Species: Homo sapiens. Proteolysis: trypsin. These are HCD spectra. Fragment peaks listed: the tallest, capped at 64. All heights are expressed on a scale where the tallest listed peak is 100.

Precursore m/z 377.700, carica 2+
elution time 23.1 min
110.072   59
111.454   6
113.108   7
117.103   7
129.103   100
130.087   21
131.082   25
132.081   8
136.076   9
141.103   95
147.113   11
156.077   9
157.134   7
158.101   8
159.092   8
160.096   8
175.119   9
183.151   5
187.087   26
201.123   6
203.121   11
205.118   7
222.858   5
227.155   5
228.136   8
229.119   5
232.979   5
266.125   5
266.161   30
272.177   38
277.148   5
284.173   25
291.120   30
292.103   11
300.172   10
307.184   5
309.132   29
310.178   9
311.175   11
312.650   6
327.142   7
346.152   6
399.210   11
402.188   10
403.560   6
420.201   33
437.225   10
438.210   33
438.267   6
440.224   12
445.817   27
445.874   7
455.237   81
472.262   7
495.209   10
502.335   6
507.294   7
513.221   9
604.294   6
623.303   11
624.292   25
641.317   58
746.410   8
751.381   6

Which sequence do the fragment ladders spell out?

Since the precursor at m/z 377.700 has charge 2+, its neutral mass is 753.385 Da.

Reading the y ions from the C-terminus, with water plus a proton (19.018) as the start:
y1 147.113: +128.095 = K
y2 284.173: +137.060 = H
y4 455.237: +171.064 = maybe G + N; order not shown
y5 641.317: +186.080 = W
From: last y ion; to: whole peptide (MH+); difference: 113.08 = L/I

Result: LW[gap 171.064]HK, incomplete where a mass is shown. Any L could be I.

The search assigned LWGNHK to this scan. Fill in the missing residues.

171.064 Da is GN, whose residues add up to 171.064.
The peptide's calculated mass is 753.392 Da.

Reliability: 90%
Ions assigned:
- y1-H2O, 129.103
- y4, 455.237
- Imm-H, 110.072
- y5, 641.317
- a2, 272.177
- y4-NH3, 438.210
- y2-H2O, 266.161
- GNH internal, 309.132
- y2, 284.173
- y5-NH3, 624.292
- y1-NH3, 130.087
- y1, 147.113
- b2, 300.172
- WGNH internal, 495.209
- y4-H2O, 437.225
- Imm-W, 159.092
- y5-NH3++, 312.650